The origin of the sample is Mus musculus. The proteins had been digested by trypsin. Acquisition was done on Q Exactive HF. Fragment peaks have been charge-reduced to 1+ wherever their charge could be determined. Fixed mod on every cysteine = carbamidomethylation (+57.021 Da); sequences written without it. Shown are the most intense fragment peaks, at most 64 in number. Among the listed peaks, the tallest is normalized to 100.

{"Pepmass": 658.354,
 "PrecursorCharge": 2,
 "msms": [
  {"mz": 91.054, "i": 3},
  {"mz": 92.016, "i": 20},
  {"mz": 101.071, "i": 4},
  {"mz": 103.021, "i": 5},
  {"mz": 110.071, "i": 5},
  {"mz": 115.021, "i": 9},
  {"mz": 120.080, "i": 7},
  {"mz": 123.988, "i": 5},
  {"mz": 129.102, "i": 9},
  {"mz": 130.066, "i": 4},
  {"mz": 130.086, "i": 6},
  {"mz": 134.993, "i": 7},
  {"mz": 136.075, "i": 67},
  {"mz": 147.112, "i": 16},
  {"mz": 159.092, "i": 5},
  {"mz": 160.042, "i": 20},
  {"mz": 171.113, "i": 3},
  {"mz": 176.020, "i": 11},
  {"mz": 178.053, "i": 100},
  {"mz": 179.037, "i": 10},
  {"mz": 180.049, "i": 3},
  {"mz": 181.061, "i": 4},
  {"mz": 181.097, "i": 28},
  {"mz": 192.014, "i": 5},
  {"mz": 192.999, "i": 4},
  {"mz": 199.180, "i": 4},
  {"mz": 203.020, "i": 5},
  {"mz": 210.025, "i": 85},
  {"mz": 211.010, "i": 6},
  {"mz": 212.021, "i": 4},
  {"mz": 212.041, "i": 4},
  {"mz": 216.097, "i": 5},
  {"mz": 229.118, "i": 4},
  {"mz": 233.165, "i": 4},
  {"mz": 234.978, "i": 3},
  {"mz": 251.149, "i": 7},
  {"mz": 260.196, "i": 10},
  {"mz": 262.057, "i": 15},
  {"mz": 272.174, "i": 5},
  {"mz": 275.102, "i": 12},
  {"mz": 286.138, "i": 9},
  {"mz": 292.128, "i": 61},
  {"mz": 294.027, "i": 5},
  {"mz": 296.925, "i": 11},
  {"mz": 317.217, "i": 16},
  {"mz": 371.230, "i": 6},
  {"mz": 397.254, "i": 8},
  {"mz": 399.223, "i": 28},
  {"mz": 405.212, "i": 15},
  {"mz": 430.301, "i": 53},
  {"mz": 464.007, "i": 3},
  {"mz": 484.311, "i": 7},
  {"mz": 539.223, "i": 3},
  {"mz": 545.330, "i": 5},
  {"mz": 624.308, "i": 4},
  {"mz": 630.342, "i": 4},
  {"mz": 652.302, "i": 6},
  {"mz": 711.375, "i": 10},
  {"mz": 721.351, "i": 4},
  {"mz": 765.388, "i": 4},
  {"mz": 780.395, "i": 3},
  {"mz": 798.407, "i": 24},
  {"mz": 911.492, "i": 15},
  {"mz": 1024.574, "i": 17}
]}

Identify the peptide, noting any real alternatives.
YQLLSGAGEHLK
Match probability: 0.99
Alternatives: none found

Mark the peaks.
101.071: imm Q, 110.071: imm H, 129.102: y1-H2O, 130.086: y1-NH3, 136.075: imm Y, 147.112: y1, 216.097: SGA internal, 260.196: y2, 275.102: b2-NH3, 292.128: b2, 371.230: LLSG internal, 397.254: y3, 405.212: b3, 711.375: y7, 780.395: y8-H2O, 798.407: y8, 911.492: y9, 1024.574: y10

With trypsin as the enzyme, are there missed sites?
No.

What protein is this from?
Myosin-10 (Myh10, Q61879), residues 285 to 296.